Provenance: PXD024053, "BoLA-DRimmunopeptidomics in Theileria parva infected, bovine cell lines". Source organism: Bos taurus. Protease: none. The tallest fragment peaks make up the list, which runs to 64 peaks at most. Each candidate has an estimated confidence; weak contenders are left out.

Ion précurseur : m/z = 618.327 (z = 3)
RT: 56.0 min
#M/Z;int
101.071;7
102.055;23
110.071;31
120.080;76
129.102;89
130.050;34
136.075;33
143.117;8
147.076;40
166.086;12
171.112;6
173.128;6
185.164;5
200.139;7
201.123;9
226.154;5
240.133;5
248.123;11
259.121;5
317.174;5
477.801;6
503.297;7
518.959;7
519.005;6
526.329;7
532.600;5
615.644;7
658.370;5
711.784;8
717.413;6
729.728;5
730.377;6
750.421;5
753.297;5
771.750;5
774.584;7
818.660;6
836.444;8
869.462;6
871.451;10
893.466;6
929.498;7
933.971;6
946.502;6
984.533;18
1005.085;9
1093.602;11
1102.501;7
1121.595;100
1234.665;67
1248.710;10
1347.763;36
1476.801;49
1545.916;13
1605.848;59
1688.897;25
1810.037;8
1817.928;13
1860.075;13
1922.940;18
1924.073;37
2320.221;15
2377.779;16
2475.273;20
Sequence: KAISLENDIHIIEETQ (prob. 99%)
Calculated mass: 1851.9578 Da | Bonds covered: 9 of 15 | Neutral mass: 1851.959 Da | Residues whose order the peaks leave open: K1-A2, I3-D8
Assigned peaks: 147.076 y1; 248.123 y2; 200.139 b2; 871.451 b8; 984.533 b9; 1121.595 b10; 1234.665 b11; 1347.763 b12; 1476.801 b13; 1605.848 b14; 130.050 y1-NH3; 1093.602 a10; 173.128 int. IS-CO; 201.123 int. IS; 101.071 immonium Q; 102.055 immonium E; 110.071 immonium H